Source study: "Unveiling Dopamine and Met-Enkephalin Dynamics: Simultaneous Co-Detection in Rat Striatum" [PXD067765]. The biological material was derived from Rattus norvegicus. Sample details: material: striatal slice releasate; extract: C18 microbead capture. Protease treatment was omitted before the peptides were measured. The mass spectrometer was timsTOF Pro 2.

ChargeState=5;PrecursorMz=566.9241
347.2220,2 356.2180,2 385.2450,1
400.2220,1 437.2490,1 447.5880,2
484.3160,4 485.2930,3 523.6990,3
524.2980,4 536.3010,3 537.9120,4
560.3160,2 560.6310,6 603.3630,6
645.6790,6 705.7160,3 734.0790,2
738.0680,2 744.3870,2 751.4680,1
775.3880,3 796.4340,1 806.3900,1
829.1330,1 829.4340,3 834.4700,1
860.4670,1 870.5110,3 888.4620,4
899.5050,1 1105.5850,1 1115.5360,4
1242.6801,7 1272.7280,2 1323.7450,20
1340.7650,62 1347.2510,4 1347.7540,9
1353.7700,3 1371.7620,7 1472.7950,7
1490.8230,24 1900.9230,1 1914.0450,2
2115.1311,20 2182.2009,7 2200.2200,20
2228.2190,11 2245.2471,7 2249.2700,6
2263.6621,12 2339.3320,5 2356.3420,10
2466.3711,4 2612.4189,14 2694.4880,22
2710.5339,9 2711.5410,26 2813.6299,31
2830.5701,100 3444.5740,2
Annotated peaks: 347.22 y3, 603.36 y5, 870.51 y8, 1353.77 y12, 1490.82 y13, 1340.77 b11, 447.59 b11^3, 2115.13 b18, 705.72 b18^3, 2228.22 b19, 2356.34 b20, 1242.68 b21^2, 2612.42 b22, 2711.54 b23, 1472.80 y13-H2O, 1323.75 b11-NH3, 1105.59 b19-H2O^2, 2339.33 b20-NH3, 2466.37 b21-H2O, 2694.49 b23-NH3, 1347.25 b23-H2O^2, 1347.75 b23-NH3^2, 2200.22 a19, 2830.57 prec, 385.25 internal KQK, 400.22 internal RKD, 484.32 internal KQKV
First choice: KVKRNVSERKDHRPETPGIKQKVT
Confidence in the match: 90%
PTMs: none; Molecular formula: C121H212N42O36; Precursor error: -7.3 ppm; Cleavages seen: 9 of 23; From protein: Pleckstrin and Sec7 domain containing 3 (Psd3, A0A8I5Y8H6); Location: 1273-1296; Organism: Rattus norvegicus; Observed mass: 2829.584 Da; Stretches of unproven order: K1-D11, R13-T16, P17-G18